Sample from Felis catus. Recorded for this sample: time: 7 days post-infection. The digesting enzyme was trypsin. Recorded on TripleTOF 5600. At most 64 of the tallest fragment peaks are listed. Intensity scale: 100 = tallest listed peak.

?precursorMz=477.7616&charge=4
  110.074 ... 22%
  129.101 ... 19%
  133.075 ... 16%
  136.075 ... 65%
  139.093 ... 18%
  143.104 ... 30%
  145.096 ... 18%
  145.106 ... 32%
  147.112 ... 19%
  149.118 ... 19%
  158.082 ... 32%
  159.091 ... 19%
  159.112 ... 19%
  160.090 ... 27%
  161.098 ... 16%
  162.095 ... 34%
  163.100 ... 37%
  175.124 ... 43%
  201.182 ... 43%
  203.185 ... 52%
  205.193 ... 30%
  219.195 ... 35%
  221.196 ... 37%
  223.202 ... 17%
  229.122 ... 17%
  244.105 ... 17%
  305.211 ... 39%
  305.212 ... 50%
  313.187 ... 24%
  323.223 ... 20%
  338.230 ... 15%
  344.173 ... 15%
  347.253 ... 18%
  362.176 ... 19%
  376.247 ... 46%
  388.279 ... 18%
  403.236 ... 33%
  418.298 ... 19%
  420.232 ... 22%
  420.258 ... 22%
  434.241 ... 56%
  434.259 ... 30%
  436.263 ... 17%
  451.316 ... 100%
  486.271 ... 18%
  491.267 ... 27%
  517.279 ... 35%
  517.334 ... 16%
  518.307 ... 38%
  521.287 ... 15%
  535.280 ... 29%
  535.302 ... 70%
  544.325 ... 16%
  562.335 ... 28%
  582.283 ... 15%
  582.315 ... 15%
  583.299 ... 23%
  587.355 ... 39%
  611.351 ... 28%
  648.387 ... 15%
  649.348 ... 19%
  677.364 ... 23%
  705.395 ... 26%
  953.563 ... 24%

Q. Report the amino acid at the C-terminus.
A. Lysine, written K.

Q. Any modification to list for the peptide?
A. Yes, report an iTRAQ 8-plex tag on the N-terminus, carbamidomethylation on C11 and an iTRAQ 8-plex tag on K12.

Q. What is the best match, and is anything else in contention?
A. (itraq8)-ETIGVGSYSVC(cam)K(itraq8), 0.99

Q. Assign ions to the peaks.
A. 136.075 imm Y; 305.212 whole tag; 434.259 b1; 451.316 y1; 535.302 b2; 611.351 y2; 648.387 b3; 705.395 b4

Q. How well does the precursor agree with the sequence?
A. Calc. m/z 477.7644, error -5.8 ppm.

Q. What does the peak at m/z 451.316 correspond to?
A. The signal at m/z 451.316 is annotated y1: the last residue (K), charge 1+.

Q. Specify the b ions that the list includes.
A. b1, b2, b3 and b4.